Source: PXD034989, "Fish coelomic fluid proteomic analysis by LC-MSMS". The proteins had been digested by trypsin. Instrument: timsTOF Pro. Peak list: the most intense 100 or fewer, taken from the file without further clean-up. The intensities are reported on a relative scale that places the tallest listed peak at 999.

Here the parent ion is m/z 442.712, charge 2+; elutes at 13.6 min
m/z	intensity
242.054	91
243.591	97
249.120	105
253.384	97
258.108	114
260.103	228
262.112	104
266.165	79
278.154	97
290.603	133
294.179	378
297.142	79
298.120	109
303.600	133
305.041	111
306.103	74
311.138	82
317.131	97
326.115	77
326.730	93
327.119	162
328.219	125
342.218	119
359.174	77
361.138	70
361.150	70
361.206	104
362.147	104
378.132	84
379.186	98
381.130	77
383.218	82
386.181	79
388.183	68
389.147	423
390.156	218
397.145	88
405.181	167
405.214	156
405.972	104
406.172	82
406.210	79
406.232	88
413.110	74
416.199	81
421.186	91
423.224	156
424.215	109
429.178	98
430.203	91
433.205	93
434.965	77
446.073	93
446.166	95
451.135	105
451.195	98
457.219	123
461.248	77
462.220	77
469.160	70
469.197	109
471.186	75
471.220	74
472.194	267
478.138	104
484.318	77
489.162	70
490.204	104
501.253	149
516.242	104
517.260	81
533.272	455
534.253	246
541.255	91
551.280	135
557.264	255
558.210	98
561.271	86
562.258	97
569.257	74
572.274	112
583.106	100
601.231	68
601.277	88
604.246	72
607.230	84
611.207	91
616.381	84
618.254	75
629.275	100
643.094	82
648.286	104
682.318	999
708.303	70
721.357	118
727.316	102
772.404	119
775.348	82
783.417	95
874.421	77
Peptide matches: {"TTMQEFK": 0.90}
Chemical formula: C38H61N9O13S | Intensity explained: 24% | Cleavages seen: 4 of 6 | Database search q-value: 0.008 | Measured neutral mass: 883.409 Da | Stretches of unproven order: F6-K7
Peak annotations:
y5 682.318
y4-H2O 533.272
int(MQE) 389.147
y2 294.179
y4-NH3 534.253
y3-H2O 405.214
y3 423.224
y4 551.280